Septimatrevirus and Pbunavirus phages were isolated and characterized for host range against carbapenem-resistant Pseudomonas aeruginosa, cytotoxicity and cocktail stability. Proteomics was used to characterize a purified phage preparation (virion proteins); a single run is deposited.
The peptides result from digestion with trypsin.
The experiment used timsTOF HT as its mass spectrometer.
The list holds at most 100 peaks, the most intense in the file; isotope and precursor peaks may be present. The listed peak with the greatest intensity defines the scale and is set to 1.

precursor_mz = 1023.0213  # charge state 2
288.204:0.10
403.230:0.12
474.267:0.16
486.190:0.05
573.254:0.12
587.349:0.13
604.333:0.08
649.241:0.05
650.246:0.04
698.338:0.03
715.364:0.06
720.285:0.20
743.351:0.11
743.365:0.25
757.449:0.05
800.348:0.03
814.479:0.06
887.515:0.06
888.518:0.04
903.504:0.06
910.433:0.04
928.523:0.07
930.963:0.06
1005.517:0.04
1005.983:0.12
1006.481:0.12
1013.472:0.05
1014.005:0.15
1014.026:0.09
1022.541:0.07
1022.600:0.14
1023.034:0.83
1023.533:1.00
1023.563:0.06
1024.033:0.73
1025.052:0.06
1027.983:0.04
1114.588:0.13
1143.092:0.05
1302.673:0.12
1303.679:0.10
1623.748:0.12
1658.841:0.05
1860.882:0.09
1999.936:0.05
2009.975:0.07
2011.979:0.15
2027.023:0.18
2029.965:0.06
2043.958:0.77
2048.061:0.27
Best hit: LASDADGLSTWNNLLADLR (prob. 0.99)
Mods: none
Molecular formula: C88H141N25O31
Calculated mass: 2044.0225 Da
Error: +2.7 ppm
Share of listed intensity explained: 21%
Cleavages seen: 11 of 18
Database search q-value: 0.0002
Stretches of unproven order: L1-A2, S3-D4, A5-D6, G7-L8, S9-T10, N13-L14, L18-R19
Identified fragments: 288.204 y(2), 403.230 y(3), 474.267 y(4), 573.254 b(6), 587.349 y(5), 715.364 a(8), 743.351 b(8), 814.479 y(7), 928.523 y(8), 930.963 y(17)^2, 1014.005 prec-H2O^2, 1114.588 y(9), 1302.673 y(11), 1303.679 y(11) iso1, 1658.841 y(15), 1860.882 y(17)